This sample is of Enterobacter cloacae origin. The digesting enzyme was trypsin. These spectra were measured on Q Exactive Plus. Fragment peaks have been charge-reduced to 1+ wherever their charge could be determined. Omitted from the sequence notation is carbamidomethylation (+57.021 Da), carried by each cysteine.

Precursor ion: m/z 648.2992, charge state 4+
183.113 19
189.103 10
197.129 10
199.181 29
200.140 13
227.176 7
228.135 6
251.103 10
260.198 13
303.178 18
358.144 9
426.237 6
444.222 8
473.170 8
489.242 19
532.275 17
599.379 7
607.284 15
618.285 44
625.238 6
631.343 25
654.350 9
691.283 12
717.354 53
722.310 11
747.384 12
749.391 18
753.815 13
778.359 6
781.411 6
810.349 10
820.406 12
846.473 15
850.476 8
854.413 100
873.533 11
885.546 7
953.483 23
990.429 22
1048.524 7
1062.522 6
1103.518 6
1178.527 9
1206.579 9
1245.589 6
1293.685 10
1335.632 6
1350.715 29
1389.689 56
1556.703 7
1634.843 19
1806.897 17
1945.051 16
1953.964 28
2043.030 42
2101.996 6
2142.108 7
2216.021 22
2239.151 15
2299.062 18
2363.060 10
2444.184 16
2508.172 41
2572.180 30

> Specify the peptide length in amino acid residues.
Residues: 22.

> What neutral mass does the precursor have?
2589.168 Da, from (m/z − 1.00728) × 4.

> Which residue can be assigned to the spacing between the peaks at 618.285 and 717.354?
The gap equals 99.069 and corresponds to valine (V), which has a residue mass of 99.068.

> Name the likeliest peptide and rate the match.
QVM(+15.99)DM(+15.99)FGDHFGLNIVHVEGEQR, 99%

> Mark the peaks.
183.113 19 unknown
189.103 10 unknown
197.129 10 unknown
199.181 29 unknown
200.140 13 a2+
227.176 7 unknown
228.135 6 b2+
251.103 10 unknown
260.198 13 unknown
303.178 18 y2+
358.144 9 b3-NH3+
426.237 6 unknown
444.222 8 unknown
473.170 8 b4-NH3+
489.242 19 y4+
532.275 17 unknown
599.379 7 unknown
607.284 15 unknown
618.285 44 y5+
625.238 6 unknown
631.343 25 unknown
654.350 9 unknown
691.283 12 unknown
717.354 53 y6+
722.310 11 unknown
747.384 12 unknown
749.391 18 y13++
753.815 13 b13-H2O++
778.359 6 unknown
781.411 6 unknown
810.349 10 b14-H2O++
820.406 12 unknown
846.473 15 unknown
850.476 8 unknown
854.413 100 y7+
873.533 11 unknown
885.546 7 unknown
953.483 23 y8+
990.429 22 unknown
1048.524 7 unknown
1062.522 6 unknown
1103.518 6 unknown
1178.527 9 unknown
1206.579 9 unknown
1245.589 6 unknown
1293.685 10 y11+
1335.632 6 unknown
1350.715 29 y12+
1389.689 56 unknown
1556.703 7 unknown
1634.843 19 y14+
1806.897 17 y16+
1945.051 16 unknown
1953.964 28 y17+
2043.030 42 unknown
2101.996 6 unknown
2142.108 7 unknown
2216.021 22 y19+
2239.151 15 unknown
2299.062 18 y20-CH4SO+
2363.060 10 y20+
2444.184 16 unknown
2508.172 41 unknown
2572.180 30 unknown